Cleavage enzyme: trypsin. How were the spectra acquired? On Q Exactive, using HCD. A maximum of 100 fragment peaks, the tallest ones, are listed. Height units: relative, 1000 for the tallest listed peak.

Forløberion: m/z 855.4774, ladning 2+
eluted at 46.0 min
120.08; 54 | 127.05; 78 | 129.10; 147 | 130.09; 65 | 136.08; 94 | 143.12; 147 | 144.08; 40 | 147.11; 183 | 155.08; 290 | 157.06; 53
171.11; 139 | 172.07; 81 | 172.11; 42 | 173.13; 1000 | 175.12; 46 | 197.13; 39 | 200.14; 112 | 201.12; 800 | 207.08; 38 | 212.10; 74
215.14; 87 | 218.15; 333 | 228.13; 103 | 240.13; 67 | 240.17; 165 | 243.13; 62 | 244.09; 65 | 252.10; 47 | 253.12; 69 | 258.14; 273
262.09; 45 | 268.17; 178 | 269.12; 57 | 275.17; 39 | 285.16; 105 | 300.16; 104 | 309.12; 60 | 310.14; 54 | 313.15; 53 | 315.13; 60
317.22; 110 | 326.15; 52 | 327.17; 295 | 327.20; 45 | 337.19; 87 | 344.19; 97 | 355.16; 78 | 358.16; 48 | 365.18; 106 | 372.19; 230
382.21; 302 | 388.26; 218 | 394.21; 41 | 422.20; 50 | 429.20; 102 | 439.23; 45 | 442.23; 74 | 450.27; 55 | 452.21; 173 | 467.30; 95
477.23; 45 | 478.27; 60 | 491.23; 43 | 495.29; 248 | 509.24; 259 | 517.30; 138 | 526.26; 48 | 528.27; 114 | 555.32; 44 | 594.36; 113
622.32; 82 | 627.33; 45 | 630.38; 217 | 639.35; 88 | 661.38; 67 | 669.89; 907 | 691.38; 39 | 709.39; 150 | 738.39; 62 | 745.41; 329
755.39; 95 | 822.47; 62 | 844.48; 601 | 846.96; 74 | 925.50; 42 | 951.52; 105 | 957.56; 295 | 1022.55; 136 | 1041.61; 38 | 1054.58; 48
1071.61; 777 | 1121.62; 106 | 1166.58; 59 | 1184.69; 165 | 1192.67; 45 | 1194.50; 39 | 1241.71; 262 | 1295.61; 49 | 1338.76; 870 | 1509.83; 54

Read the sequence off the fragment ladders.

For the precursor at m/z 855.4774 in charge state 2+, the neutral mass is 1708.940 Da.

Take water plus a proton (19.018) as the start and read the y series from the C-terminus:
y1 147.11: +128.09 = K
y2 218.15: +71.04 = A
y3 317.22: +99.07 = V
y4 388.26: +71.04 = A
y5 517.30: +129.04 = E
y6 630.38: +113.08 = L/I
y7 745.41: +115.03 = D
y8 844.48: +99.07 = V
y9 957.56: +113.08 = L/I
y10 1071.61: +114.05 = N
y11 1184.69: +113.08 = L/I
y12 1241.71: +57.02 = G
y13 1338.76: +97.05 = P
y15 1509.83: +171.07 = maybe G + N; order not shown
Intact peptide (MH+) less the final y ion: 200.12 = maybe L/I + S, or T + V; order not shown

b series from the N-terminal end, starting value H+ (1.007):
b2 201.12: +200.11 = maybe L/I + S, or T + V; order not shown
b3 258.14: +57.02 = G
b4 372.19: +114.05 = N
b6 526.26: +154.07 = maybe G + P; order not shown
b7 639.35: +113.09 = L/I

Combined: {200.11}GNPGLNLVDLEAVAK. These steps give only the mass of each gap. Mass does not tell L from I, so L stands for either.

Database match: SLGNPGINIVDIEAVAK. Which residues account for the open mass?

SL weighs 200.116, for the gap of 200.11.
The peptide's calculated mass is 1708.936 Da.

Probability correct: 0.99
Ions assigned: 129.10: y1-H2O; 130.09: y1-NH3; 143.12: int LG-CO; 144.08: int GN-CO; 147.11: y1; 155.08: int PG; 171.11: int LG; 172.07: int GN; 173.13: a2; 200.14: y2-H2O; 201.12: b2; 212.10: int NP; 215.14: int IE-CO; 218.15: y2; 228.13: int IN; 240.13: b3-H2O; 243.13: int IE; 258.14: b3; 268.17: int PGI; 269.12: int GNP; 285.16: int LGN; 300.16: int EAV; 317.22: y3; 326.15: int GNPG; 327.20: int NIV; 344.19: a4; 355.16: b4-NH3; 358.16: int DIE; 372.19: b4; 382.21: int LGNP; 388.26: y4; 429.20: int DIEA; 442.23: int NIVD; 452.21: b5-NH3; 495.29: int PGINI; 509.24: b6-NH3; 517.30: y5; 526.26: b6; 594.36: int PGINIV; 622.32: b7-NH3; 630.38: y6; 639.35: b7; 661.38: y13-NH3++; 669.89: y13++; 745.41: y7; 844.48: y8; 846.96: precursor-NH3++; 957.56: y9; 1054.58: y10-NH3; 1071.61: y10; 1184.69: y11; 1241.71: y12; 1338.76: y13; 1509.83: y15